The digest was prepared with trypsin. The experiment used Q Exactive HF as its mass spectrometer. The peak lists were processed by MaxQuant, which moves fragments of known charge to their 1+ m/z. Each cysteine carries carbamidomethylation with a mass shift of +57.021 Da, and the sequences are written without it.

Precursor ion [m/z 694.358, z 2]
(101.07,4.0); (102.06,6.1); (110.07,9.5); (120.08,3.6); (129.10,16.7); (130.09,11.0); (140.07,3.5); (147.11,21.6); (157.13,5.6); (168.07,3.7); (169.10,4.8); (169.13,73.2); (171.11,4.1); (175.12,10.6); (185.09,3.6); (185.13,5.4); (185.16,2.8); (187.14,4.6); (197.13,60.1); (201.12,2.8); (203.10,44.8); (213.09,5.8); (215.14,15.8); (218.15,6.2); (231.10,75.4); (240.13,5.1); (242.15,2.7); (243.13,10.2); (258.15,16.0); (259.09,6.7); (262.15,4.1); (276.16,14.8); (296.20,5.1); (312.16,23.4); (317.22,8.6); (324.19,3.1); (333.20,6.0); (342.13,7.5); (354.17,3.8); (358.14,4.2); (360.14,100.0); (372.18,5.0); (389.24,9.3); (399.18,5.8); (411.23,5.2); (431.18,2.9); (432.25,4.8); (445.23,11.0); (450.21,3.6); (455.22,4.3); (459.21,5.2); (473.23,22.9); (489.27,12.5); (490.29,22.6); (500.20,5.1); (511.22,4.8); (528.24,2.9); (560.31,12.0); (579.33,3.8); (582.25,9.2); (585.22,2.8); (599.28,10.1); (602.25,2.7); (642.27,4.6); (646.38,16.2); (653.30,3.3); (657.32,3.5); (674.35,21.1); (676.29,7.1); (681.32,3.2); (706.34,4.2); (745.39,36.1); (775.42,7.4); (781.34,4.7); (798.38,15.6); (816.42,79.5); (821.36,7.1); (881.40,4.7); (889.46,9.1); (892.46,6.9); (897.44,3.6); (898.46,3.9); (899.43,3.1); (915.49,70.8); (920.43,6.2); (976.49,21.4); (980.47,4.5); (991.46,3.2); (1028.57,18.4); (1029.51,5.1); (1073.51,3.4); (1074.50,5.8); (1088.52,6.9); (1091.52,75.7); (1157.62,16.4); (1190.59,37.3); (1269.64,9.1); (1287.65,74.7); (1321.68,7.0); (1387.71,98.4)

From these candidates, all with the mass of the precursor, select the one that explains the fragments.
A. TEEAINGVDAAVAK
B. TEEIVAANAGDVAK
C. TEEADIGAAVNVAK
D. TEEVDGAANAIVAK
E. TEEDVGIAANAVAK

B.

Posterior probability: 99%
Marked peaks: 102.06 = E immonium, 129.10 = y1-H2O, 130.09 = y1-NH3, 147.11 = y1, 201.12 = y2-NH3, 203.10 = a2, 213.09 = b2-H2O, 218.15 = y2, 231.10 = b2, 242.15 = VAA internal, 317.22 = y3, 342.13 = b3-H2O, 354.17 = EEI-H2O internal, 358.14 = NAGD internal, 360.14 = b3, 372.18 = EEI internal, 432.25 = y4, 445.23 = a4, 455.22 = b4-H2O, 473.23 = b4, 489.27 = y5, 560.31 = y6, 657.32 = y7-NH3, 674.35 = y7, 745.39 = y8, 816.42 = y9, 898.46 = y10-NH3, 915.49 = y10, 1028.57 = y11, 1157.62 = y12, 1269.64 = y13-NH3, 1387.71 = precursor